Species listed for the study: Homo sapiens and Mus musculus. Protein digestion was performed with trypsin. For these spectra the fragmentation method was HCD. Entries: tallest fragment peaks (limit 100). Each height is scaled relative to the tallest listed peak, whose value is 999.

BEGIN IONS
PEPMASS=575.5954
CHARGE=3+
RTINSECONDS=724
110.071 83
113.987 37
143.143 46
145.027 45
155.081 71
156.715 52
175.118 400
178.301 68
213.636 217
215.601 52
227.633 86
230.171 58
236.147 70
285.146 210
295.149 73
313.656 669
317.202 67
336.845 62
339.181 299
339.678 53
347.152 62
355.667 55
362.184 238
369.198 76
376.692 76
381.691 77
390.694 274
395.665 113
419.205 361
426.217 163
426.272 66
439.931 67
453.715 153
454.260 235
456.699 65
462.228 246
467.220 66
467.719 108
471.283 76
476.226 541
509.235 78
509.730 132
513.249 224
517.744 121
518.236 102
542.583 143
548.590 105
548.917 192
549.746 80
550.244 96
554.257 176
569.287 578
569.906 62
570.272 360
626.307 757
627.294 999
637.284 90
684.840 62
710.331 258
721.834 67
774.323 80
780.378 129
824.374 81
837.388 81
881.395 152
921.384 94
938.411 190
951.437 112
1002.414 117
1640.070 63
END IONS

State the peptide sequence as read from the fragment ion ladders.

In neutral form, the 3+ precursor at m/z 575.5954 has a mass of 1723.764 Da.

y ladder (C-terminus first), start = water + proton (19.018):
y1 175.118: +156.100 = R
y3 369.198: +194.080 = possibly G + H (order not shown)
y4 426.217: +57.019 = G
y5 513.249: +87.032 = S
y6 570.272: +57.023 = G
y7 627.294: +57.022 = G
y8 774.323: +147.029 = M(+15.99)
y(n) 1002.414: +228.091 = possibly M + P, or N + N (order not shown)
Step from the last y ion to MH+: 722.36 = a stretch of undetermined residues

b-ion ladder, read starting at the N-terminus, from a single proton (1.007):
b1 317.202: +316.195 = S with the terminal +229.16
b2 454.260: +137.058 = H
b3 569.287: +115.027 = D
b4 626.307: +57.020 = G
b6 780.378: +154.071 = possibly G + P (order not shown)
b8 951.437: +171.059 = possibly G + N (order not shown)

Between the cleavages of b 626.307 and y 1002.414, by the precursor mass: 97.06 = P
Between the cleavages of b 780.378 and y 1002.414, by the precursor mass: 57.01 = G

Reading, N- to C-terminus: (tmt)-SHDGPG[171.059 Da]M(ox)GGSG[194.080 Da]R (unresolved stretches are given as masses).

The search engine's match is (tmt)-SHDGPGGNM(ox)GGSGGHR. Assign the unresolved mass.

- GN: calculated 171.064, observed 171.059
- GH: calculated 194.080, observed 194.080
Calculated mass 1723.765 Da; observed 1723.764 Da.

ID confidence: firm, 99%
Matched peaks:
175.118 y(1)
369.198 y(3)
426.217 y(4)
513.249 y(5)
570.272 y(6)
627.294 y(7)
774.323 y(8)
1002.414 y(11)
550.244 y(12) 2+
317.202 b(1)
454.260 b(2)
227.633 b(2) 2+
569.287 b(3)
285.146 b(3) 2+
626.307 b(4)
313.656 b(4) 2+
362.184 b(5) 2+
780.378 b(6)
390.694 b(6) 2+
419.205 b(7) 2+
951.437 b(8)
476.226 b(8) 2+
549.746 b(9) 2+
295.149 y(2)-NH3
710.331 y(8)-CH4SO
824.374 y(9)-CH4SO
881.395 y(10)-CH4SO
938.411 y(11)-CH4SO
518.236 y(12)-CH4SO 2+
381.691 b(6)-H2O 2+
467.220 b(8)-H2O 2+
467.719 b(8)-NH3 2+
554.257 parent-CH4SO 3+
155.081 internal GP
110.071 Imm-H
230.171 intact tag